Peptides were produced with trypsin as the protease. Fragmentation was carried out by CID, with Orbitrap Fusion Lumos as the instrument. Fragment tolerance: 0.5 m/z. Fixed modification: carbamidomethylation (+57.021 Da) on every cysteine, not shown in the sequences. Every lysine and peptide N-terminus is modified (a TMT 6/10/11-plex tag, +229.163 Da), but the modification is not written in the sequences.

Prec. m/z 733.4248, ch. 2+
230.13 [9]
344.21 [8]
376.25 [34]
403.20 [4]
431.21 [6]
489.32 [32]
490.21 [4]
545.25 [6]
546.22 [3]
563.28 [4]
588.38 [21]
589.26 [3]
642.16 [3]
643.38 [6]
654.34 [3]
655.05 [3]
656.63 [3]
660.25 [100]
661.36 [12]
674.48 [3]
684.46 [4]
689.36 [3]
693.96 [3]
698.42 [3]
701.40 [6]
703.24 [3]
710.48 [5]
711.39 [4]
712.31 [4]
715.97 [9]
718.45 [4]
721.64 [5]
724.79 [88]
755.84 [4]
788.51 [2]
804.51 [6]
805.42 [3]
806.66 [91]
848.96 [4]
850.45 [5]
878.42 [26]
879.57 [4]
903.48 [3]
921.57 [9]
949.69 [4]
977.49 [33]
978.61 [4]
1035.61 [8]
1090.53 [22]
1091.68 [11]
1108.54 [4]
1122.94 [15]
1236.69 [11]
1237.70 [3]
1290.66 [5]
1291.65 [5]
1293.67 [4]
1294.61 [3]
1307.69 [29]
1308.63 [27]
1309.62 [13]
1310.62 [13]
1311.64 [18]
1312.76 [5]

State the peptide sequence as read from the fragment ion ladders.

The precursor, m/z 733.4248 with charge state 2+, has neutral mass 1464.835 Da.

The y ions, taken from the C-terminus, build up from water plus a proton (19.018):
y1 376.25: +357.23 = K(+229.16)
y2 489.32: +113.07 = L/I
y3 588.38: +99.06 = V
y5 806.66: +218.28 = a gap consistent with A + F, or A + M(+15.99), or M + S
y6 921.57: +114.91 = D
y7 1035.61: +114.04 = N
Step from the last y ion to MH+: 430.23 = a gap consistent with N + S, after taking off the terminal +229.16

b series read N-terminus first; origin at a proton (1.007):
b1 344.21: +343.20 = N with the terminal +229.16
b2 431.21: +87.00 = S
b3 545.25: +114.04 = N
b4 660.25: +115.00 = D
b6 878.42: +218.17 = a gap consistent with A + F, or A + M(+15.99), or M + S
b7 977.49: +99.07 = V
b8 1090.53: +113.04 = L/I
Remainder from the last b ion to MH+ minus water: 357.30 = K(+229.16)

Result: NSND[gap 218.17]VLK, incomplete where a mass is shown. Leu and Ile weigh the same, so both are written L.

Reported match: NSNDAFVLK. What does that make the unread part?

218.17: AF, 218.106 by calculation
The peptide's calculated mass is 1464.834 Da.

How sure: very strong, 99%
Annotated peaks: {"376.25": "y1", "489.32": "y2", "588.38": "y3", "806.66": "y5", "921.57": "y6", "1035.61": "y7", "344.21": "b1", "431.21": "b2", "545.25": "b3", "660.25": "b4", "878.42": "b6", "977.49": "b7", "1090.53": "b8", "718.45": "y4-NH3", "788.51": "y5-H2O", "903.48": "y6-H2O", "643.38": "b4-NH3", "403.20": "a2", "850.45": "a6", "724.79": "precursor-H2O 2+", "490.21": "y2 iso1", "546.22": "b3 iso1", "589.26": "y3 iso1", "661.36": "b4 iso1", "879.57": "b6 iso1", "978.61": "b7 iso1", "1091.68": "b8 iso1"}